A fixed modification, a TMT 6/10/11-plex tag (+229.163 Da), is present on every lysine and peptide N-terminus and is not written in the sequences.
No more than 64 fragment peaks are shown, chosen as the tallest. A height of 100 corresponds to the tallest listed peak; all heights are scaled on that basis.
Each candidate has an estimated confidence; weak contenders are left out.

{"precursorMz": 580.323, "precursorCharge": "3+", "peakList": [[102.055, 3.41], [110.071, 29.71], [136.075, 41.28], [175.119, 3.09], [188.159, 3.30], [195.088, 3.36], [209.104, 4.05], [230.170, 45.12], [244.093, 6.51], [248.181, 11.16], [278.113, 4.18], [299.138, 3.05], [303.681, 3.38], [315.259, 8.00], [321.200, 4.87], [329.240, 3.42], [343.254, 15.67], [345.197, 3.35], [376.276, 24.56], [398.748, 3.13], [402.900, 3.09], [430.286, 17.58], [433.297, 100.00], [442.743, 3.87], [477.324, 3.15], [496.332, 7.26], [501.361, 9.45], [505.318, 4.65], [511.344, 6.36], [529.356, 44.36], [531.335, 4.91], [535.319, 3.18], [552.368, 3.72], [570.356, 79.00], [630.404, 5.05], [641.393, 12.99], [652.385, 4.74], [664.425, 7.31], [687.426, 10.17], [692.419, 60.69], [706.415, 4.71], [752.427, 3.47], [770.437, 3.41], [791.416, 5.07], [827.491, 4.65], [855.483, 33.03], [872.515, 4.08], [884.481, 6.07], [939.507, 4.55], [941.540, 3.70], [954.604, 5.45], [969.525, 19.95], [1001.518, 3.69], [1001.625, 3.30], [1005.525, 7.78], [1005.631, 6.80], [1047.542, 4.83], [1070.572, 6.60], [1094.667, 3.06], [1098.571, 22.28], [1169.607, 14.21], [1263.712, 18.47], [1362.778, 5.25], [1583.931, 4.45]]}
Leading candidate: ISVYYNEAHGK [99%]
PTMs: only the fixed ones
Chemical formula: C74[13C]8H125N17[15N]2O22
Calculated monoisotopic mass: 1737.9456 Da
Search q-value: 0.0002
From protein: Tubulin beta chain (TUBB1, A0A8C0T7N2)
Location: 47-57
Taxon: Canis lupus
Order taken from the database: none
Peak assignments: immonium E = 102.06, immonium H = 110.07, immonium Y = 136.08, HG internal = 195.09, AH internal = 209.10, whole tag = 230.17, NE internal = 244.09, YN internal = 278.11, a1 = 315.26, y4^2 = 321.20, b1 = 343.25, y1 = 376.28, b2 = 430.29, y2 = 433.30, y6^2 = 442.74, a3 = 501.36, b3-H2O = 511.34, b3 = 529.36, y3 = 570.36, y4 = 641.39, a4 = 664.43, b4 = 692.42, y5-H2O = 752.43, y5 = 770.44, a5 = 827.49, b5 = 855.48, y6 = 884.48, b6 = 969.53, y7 = 1047.54, a7 = 1070.57, b7 = 1098.57, b8 = 1169.61

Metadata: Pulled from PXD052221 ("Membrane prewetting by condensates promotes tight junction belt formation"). Material from Canis lupus familiaris was analysed. Recorded for this sample: strain: MDCK-II. The digestion used trypsin. Which instrument? Orbitrap Fusion Lumos.